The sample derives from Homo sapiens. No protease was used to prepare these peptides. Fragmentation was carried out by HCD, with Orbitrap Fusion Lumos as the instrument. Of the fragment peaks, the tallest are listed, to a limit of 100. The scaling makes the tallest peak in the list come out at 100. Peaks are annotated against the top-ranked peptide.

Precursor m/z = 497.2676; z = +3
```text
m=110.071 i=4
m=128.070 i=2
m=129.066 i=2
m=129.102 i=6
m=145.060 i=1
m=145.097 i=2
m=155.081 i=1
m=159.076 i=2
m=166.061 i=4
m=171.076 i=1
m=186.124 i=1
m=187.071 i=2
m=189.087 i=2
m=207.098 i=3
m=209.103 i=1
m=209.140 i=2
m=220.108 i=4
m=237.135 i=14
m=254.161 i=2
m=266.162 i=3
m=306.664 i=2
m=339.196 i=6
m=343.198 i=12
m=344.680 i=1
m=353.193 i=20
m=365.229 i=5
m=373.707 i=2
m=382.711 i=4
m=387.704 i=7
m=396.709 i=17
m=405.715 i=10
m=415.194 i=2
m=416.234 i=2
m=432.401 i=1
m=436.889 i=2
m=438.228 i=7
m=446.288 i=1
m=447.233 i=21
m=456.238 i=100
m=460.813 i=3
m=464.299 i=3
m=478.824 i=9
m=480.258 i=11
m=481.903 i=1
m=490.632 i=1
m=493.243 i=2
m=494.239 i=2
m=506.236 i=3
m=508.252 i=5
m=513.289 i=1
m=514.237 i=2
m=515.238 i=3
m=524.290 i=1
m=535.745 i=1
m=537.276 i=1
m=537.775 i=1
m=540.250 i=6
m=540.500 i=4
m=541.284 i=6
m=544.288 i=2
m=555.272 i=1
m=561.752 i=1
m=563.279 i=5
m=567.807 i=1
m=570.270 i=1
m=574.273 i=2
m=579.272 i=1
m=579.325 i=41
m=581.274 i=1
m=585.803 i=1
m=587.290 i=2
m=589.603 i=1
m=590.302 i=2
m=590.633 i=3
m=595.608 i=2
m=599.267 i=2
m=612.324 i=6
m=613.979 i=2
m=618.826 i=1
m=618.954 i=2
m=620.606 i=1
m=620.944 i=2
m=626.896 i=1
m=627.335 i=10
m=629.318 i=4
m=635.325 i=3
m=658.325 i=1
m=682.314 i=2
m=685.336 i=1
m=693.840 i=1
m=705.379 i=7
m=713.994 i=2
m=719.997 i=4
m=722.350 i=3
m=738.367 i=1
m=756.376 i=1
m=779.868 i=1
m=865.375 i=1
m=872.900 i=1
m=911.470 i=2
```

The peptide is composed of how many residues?
Its length is 13 residues.

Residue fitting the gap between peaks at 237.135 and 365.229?
Taking the difference yields 128.094, in agreement with lysine (K), residue mass 128.095.

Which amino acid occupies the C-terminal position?
Threonine (T)

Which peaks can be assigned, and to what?
110.071 (imm. H) | 159.076 (internal DA-CO) | 187.071 (internal DA) | 189.087 (y2-H2O) | 207.098 (y2) | 209.103 (internal AH) | 209.140 (a2) | 237.135 (b2) | 254.161 (internal PR) | 266.162 (internal HK) | 343.198 (internal KVD) | 365.229 (b3) | 415.194 (y4) | 446.288 (b4-H2O) | 447.233 (y8-H2O 2+) | 456.238 (y8 2+) | 464.299 (b4) | 480.258 (internal HKVD) | 579.325 (b5) | 618.826 (y11-NH3 2+) | 627.335 (y11 2+) | 705.379 (internal PRKDAH) | 911.470 (y8)

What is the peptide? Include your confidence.
VHKVDPRKDAHST (0.99)

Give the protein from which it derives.
Protein NipSnap homolog 1 (NIPSNAP1, Q9BPW8), residues 49 to 61.

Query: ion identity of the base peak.
The ion y8 2+ accounts for m/z 456.238: the last 8 residues (PRKDAHST), charge 2+.